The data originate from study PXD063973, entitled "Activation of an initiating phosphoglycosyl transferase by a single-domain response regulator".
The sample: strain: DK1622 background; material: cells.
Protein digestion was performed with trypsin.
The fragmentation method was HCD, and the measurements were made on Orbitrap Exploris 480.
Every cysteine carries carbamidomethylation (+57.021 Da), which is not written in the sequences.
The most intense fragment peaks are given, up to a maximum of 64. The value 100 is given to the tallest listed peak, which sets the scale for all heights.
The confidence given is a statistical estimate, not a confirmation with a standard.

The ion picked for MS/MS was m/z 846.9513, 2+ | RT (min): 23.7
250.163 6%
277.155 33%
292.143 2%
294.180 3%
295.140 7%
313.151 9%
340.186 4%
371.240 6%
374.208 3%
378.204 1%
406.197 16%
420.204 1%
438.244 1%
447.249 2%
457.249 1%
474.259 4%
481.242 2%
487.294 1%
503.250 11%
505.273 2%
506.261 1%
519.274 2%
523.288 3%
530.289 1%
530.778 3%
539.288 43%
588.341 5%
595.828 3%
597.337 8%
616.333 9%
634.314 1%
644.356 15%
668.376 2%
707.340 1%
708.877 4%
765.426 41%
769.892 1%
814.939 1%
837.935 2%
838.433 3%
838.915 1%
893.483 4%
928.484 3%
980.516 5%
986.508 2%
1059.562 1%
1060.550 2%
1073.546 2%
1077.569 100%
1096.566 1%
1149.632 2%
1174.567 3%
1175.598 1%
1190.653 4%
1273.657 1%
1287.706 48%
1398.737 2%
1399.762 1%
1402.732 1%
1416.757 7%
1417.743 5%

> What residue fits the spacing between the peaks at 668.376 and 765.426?
The distance between the peaks is 97.050, which fits the residue mass of proline (P), 97.053.

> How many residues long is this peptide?
Residues: 15.

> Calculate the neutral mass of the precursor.
1691.888 Da, from (m/z − 1.00728) × 2.

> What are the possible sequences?
YLEPIPSQPAPEPVR, 99%

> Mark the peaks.
1077.569 y10 | 1287.706 y12 | 539.288 y10²⁺ | 765.426 y7 | 277.155 b2 | 406.197 b3 | 644.356 y12²⁺ | 503.250 b4 | 313.151 int(PSQ) | 616.333 b5 | 597.337 y5 | 295.140 int(PSQ-H2O) | 1416.757 y13 | 371.240 y3 | 588.341 a5 | 980.516 y9 | 893.483 y8 | 708.877 y13²⁺ | 340.186 int(LEP) | 1190.653 y11 | 523.288 int(PIPSQ) | 374.208 y7-H2O²⁺ | 530.778 y10-NH3²⁺ | 595.828 y11²⁺ | 838.433 precursor-NH3²⁺ | 928.484 b8 | 1060.550 y10-NH3 | 1398.737 y13-H2O | 481.242 int(PSQPA) | 447.249 y8²⁺ | 668.376 y6 | 438.244 y8-H2O²⁺ | 1059.562 y10-H2O | 378.204 a3 | 1096.566 b10

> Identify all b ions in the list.
b2, b3, b4, b5, b8 and b10.

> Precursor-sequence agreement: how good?
Computed m/z 846.9514, giving -0.1 ppm error.

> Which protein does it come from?
Peptidase, M16 (Pitrilysin) family (MXAN_0791, Q1DE69), residues 263 to 277.

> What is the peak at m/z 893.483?
The ion y8 accounts for m/z 893.483: the last 8 residues (QPAPEPVR), charge 1+.